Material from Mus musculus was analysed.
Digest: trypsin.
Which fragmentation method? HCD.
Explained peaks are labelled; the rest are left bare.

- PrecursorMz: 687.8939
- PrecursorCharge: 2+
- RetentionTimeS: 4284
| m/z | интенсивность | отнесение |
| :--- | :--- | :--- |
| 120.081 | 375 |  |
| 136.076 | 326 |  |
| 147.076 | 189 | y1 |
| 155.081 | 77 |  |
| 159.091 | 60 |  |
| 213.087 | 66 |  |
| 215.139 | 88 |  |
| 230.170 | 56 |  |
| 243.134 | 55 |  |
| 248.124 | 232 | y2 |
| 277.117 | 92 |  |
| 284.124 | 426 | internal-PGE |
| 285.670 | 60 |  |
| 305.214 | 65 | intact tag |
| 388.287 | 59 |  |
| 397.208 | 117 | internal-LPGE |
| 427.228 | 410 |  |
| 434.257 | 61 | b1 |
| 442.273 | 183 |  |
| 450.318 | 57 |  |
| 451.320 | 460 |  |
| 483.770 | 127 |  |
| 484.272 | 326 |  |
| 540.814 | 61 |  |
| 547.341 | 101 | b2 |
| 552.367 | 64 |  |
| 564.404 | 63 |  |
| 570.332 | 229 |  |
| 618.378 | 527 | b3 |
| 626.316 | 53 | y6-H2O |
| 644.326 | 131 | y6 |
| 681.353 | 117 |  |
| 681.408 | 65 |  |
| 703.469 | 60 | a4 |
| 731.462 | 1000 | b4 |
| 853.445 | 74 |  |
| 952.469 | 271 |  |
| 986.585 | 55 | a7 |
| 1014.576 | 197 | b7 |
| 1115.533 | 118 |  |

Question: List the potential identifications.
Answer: [+304.2071]-ELALPGELTQ (confidence 99%)

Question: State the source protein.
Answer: Vacuolar protein sorting-associated protein 26A (Vps26a, P40336), residues 94 to 103.

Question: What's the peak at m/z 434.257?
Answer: m/z 434.257 is due to b1, that is, the first residue (E), charge 1+.

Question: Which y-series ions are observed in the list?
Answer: y1, y2 and y6.